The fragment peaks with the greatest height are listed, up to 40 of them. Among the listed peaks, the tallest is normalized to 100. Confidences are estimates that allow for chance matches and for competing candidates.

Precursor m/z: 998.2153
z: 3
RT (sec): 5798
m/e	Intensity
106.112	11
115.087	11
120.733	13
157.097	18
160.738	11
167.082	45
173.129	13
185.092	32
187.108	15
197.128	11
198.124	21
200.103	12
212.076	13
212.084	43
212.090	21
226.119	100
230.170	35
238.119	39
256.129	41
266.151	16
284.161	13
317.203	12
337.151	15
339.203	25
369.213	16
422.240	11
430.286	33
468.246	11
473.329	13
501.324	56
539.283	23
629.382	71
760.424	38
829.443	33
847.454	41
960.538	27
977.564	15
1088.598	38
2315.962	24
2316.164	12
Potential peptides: {"[TMT6plex]-SLAQMSLQPSVAQPQIEAIPSALADVV": 0.90}
Modifications: a TMT 6/10/11-plex tag on the N-terminus
Precursor error: +2.9 ppm
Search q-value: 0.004
Protein match: DNA polymerase alpha catalytic subunit (PolA1, P26019)
Protein positions: 1462-1488
Taxon: Drosophila melanogaster
Observed mass: 2991.624 Da
Residues the ladder does not order: P9-V27
Explained peaks: b1 at 317.20 | b2 at 430.29 | b3 at 501.32 | b4 at 629.38 | b5 at 760.42 | b6 at 847.45 | b7 at 960.54 | b8 at 1088.60 | b6-18 at 829.44 | a3 at 473.33 | int. PSA-18 at 238.12 | int. PSA at 256.13 | int. PSV-18 at 266.15 | int. PSV at 284.16 | int. LQP at 339.20 | int. AIPS at 369.21 | int. PQIE at 468.25 | int. PQIEA at 539.28 | whole tag at 230.17

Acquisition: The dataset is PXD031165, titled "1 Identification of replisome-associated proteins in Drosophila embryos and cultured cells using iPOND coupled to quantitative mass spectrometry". organism=Drosophila melanogaster. The sample: material: whole embryos; time: 3-5 h after egg laying (post-MZT); extract: iPOND streptavidin pull-down of EdU-labelled nascent chromatin; multiplexed conditions: EdU pulse and thymidine chase replicates. The proteins were cleaved with trypsin. Fragmentation used: HCD.